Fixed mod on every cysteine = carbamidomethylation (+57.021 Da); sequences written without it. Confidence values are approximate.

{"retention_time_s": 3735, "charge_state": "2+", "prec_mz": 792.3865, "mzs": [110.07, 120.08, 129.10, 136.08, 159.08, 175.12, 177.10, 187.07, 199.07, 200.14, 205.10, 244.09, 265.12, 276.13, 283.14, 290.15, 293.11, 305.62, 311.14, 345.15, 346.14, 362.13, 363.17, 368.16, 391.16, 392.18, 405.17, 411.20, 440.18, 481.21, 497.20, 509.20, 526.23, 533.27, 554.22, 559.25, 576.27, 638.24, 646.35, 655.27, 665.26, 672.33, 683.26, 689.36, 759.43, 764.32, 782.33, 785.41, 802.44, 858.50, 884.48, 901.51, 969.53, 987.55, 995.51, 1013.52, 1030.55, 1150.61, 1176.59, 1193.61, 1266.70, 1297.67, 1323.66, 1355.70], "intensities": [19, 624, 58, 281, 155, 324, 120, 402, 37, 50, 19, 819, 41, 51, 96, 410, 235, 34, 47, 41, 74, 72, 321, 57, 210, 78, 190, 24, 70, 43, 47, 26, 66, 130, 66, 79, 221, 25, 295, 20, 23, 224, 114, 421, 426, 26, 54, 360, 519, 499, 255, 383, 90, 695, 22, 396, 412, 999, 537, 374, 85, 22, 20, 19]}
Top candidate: DAGFYEVILK(carb)DDR 90%
PTMs: carbamylation on K10
Elemental formula: C70H106N18O24
Theoretical neutral mass: 1582.7627 Da
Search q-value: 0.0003
Taxon: Mus musculus
Peaks accounted for:
y1+ 175.12
y2+ 290.15
y3+ 405.17
y4+ 576.27
y5+ 689.36
y6+ 802.44
y7+ 901.51
y8+ 1030.55
y9+ 1193.61
b2+ 187.07
b3+ 244.09
b4+ 391.16
b5+ 554.22
b6+ 683.26
b7+ 782.33
y4-NH3+ 559.25
y5-NH3+ 672.33
y6-NH3+ 785.41
y7-NH3+ 884.48
y8-NH3+ 1013.52
y9-NH3+ 1176.59
y10-NH3+ 1323.66
b6-H2O+ 665.26
b7-H2O+ 764.32
a2+ 159.08
a4+ 363.17
a5+ 526.23
a6+ 655.27
int(GF-CO) 177.10
int(GF) 205.10
int(YE-CO) 265.12
int(AGF) 276.13
int(FY-CO) 283.14
int(YE) 293.11
int(FY) 311.14
int(GFY) 368.16
int(YEV) 392.18
int(FYE) 440.18
int(GFYE) 497.20
imm F 120.08
imm Y 136.08

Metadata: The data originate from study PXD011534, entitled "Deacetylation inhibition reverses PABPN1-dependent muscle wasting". The analysed material came from Mus musculus. The study asks how reduced PABPN1 levels cause muscle wasting by comparing proteome and acetylome of mouse muscles expressing shRNA against PABPN1 with control muscles. Acetylated peptides were enriched with anti-acetyl-lysine beads and analysed alongside total proteomes. Conditions of this sample: genotype: PABPN1 knockdown (shRNA); extract: acetyl-lysine peptide enrichment. The proteins were cleaved with trypsin. MS instrument: Q Exactive.